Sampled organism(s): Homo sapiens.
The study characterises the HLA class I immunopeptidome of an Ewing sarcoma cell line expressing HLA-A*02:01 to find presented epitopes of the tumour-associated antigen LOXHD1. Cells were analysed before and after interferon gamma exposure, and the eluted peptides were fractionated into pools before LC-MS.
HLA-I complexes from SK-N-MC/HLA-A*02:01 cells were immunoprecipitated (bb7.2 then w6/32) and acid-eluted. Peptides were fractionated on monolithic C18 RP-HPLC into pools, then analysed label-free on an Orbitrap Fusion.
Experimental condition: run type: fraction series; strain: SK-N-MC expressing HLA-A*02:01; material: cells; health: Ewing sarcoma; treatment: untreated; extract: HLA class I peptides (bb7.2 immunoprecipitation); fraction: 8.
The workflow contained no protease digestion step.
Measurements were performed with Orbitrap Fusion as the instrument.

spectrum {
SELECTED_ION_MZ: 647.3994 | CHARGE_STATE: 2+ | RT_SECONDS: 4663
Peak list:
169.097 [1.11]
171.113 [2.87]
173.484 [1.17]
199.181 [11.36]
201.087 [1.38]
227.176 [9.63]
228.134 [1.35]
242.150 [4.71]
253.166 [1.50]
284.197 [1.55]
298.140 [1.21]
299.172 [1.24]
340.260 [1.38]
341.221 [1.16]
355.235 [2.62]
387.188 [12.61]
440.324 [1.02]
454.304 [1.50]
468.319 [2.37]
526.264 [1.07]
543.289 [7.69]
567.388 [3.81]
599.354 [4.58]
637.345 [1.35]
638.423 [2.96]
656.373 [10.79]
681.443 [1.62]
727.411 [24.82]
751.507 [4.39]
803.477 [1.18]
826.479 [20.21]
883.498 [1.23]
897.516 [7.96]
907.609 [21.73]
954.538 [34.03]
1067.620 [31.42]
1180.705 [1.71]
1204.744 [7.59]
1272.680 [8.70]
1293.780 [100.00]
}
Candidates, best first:
1. LLLGAVALRPAEA	99%
Modifications: none | Formula: C59H104N16O16 | Matched intensity: 66% | From protein: Myeloid-derived growth factor (MYDGF, Q969H8) | Protein positions: 19-31 | Precursor neutral mass: 1292.784 Da | Residues whose order the peaks leave open: P10-E12
Fragment annotation: 387.188 (y4) | 543.289 (y5) | 656.373 (y6) | 727.411 (y7) | 826.479 (y8) | 897.516 (y9) | 954.538 (y10) | 1067.620 (y11) | 1180.705 (y12) | 227.176 (b2) | 340.260 (b3) | 468.319 (b5) | 567.388 (b6) | 638.423 (b7) | 751.507 (b8) | 907.609 (b9) | 454.304 (b9++) | 1204.744 (b12) | 201.087 (y2-H2O) | 526.264 (y5-NH3) | 199.181 (a2) | 440.324 (a5) | 169.097 (int(PA)) | 171.113 (int(LG)) | 228.134 (int(GAV)) | 242.150 (int(LGA)) | 284.197 (int(LLG)) | 298.140 (int(PAE)) | 299.172 (int(GAVA)) | 341.221 (int(LGAV)) | 355.235 (int(LLGA))